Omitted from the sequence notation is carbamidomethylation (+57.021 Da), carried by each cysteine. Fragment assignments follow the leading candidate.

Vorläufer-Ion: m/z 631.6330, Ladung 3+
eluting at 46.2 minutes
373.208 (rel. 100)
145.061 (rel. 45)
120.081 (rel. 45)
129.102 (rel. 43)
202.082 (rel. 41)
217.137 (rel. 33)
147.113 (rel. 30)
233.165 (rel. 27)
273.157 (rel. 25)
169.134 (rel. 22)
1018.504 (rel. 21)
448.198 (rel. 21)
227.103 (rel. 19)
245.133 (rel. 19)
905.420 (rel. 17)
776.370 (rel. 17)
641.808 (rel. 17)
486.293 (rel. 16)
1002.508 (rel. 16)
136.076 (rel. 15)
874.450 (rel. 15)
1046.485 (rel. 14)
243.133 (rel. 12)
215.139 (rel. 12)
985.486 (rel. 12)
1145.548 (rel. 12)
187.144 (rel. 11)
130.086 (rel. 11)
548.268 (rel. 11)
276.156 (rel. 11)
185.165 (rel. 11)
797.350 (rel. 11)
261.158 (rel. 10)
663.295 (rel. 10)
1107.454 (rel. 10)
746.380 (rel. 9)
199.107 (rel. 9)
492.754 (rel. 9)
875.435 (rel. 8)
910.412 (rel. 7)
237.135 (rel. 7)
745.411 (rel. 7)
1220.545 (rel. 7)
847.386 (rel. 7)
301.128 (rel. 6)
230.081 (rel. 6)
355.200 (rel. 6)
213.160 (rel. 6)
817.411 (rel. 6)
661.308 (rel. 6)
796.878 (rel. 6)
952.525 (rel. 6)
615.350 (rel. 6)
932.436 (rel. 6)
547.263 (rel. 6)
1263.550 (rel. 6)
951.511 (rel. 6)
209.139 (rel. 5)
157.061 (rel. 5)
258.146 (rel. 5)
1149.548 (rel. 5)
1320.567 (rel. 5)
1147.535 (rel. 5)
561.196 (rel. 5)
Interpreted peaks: 120.081 is F immonium, 129.102 is y1-H2O, 130.086 is y1-NH3, 136.076 is Y immonium, 145.061 is b2, 147.113 is y1, 199.107 is internal-PE-CO, 202.082 is b3, 209.139 is internal-HV-CO, 215.139 is internal-EI-CO, 227.103 is internal-PE, 237.135 is internal-HV, 243.133 is internal-EI, 258.146 is y2-H2O, 276.156 is y2, 301.128 is internal-YH, 355.200 is y3-H2O, 373.208 is y3, 448.198 is internal-FYH, 486.293 is y4, 547.263 is internal-VFYH, 641.808 is y11^2, 746.380 is y6, 796.878 is y13^2, 817.411 is y7, 932.436 is y8, 1046.485 is y9, 1145.548 is y10
Sequence: SGGVFYHVNDAMEIPEK
Confidence in the match: 99%
PTMs: none | Chemical formula: C84H125N21O27S | Calculated mass: 1891.8774 Da | Mass error: -0.1 ppm | Share of listed intensity explained: 57% | Bond coverage: 13 of 16
Probably co-isolated: IMIELDGTENK/2 at m/z 631.82, with 245.133 is b2, 261.158 is y2, 548.268 is y5, 663.295 is y6, 905.420 is y8, 1018.504 is y9, 1149.548 is y10

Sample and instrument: Sample conditions: organism: Metallosphaera javensis; material: whole cells; treatment: none (host monoculture). The peptides result from digestion with trypsin. Peptides were fragmented with HCD and the spectra were recorded on Orbitrap Exploris 480.